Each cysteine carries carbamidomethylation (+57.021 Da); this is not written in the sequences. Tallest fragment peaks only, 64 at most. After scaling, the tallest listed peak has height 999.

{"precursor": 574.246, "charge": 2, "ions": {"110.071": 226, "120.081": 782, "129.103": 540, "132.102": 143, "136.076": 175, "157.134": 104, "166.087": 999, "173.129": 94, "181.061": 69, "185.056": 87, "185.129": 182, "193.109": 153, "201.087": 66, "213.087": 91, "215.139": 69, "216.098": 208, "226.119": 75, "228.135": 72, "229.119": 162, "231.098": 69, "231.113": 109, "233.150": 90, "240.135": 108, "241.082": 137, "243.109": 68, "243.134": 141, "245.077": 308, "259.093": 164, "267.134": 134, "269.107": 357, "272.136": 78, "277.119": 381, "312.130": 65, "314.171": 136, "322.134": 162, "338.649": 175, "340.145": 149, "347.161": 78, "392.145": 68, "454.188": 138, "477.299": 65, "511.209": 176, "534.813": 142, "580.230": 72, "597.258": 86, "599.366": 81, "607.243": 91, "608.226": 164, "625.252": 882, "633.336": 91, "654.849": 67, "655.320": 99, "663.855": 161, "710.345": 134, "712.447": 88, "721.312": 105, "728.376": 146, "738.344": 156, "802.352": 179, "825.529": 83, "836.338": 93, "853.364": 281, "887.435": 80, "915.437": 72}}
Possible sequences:
1. HMANGNIDEF [firm]
Mods: none
Calculated monoisotopic mass: 1146.4764 Da
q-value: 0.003
Source protein: Eukaryotic translation initiation factor 3 subunit L (eif-3.L, Q95QW0)
Position in protein: 372-381
Organism: Caenorhabditis elegans
Order taken from the database: H1-M2
Peak assignments: y1 166.087; b2 269.107; b3 340.145; b4 454.188; b5 511.209; b6 625.252; b7 738.344; b8 853.364; y2-H2O 277.119; y3-H2O 392.145; b3-H2O 322.134; b6-H2O 607.243; b6-NH3 608.226; b7-NH3 721.312; b8-NH3 836.338; a6 597.258; a7 710.345; internal NI 228.135; internal ID 229.119; internal ANG 243.109; internal DE 245.077; imm(H) 110.071; imm(F) 120.081

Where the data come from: The sample was prepared from Caenorhabditis elegans. Sample details: strain: syp-4::ha(ie29); gfp::cosa-1(meIs8); genotype: HA-tagged SYP-4, GFP-tagged COSA-1; material: meiotic nuclei from germline; time: young adult (48 hours after L1); medium: peptone-enriched nematode growth medium with E. coli OP50; treatment: bait: anti-HA antibody (SYP-4::HA); extract: anti-HA immunoprecipitation, in-gel digestion. Enzymatic digestion was performed using chymotrypsin.